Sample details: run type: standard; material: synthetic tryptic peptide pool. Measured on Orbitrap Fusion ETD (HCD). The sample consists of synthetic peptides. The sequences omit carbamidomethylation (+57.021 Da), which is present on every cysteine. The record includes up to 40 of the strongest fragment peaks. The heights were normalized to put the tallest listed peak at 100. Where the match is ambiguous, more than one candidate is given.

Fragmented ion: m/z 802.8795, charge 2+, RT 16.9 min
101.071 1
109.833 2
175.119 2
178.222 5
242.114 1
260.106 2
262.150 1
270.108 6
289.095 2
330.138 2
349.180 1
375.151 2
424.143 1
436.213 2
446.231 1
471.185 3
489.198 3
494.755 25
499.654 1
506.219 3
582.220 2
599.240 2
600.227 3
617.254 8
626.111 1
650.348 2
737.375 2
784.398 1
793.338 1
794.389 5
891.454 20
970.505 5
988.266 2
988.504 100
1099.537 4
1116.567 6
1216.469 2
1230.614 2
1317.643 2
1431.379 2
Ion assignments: 175.119: y1 +R, 262.150: y2 +S, 349.180: y3 +S, 650.348: y6 +STL, 891.454: y9 +SPG, 446.231: y9++, 988.504: y10 +P, 494.755: y10++, 1116.567: y11 +Q, 1230.614: y12 +N, 1317.643: y13 +S, 375.151: b4, 489.198: b5 +N, 617.254: b6 +Q, 970.505: y10-H2O, 1099.537: y11-NH3, 270.108: b3-H2O, 471.185: b5-H2O, 599.240: b6-H2O, 600.227: b6-NH3, 242.114: SPG internal, 330.138: SNQ internal, 101.071: Q immonium
Peptide call: ASESNQPSPGSTLSSR
ID confidence: 0.95
Close rivals: none
Precursor error: +0.4 ppm
Explained intensity: 84%
Cleavages seen: 9 of 15
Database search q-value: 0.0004
Neutral mass: 1603.744 Da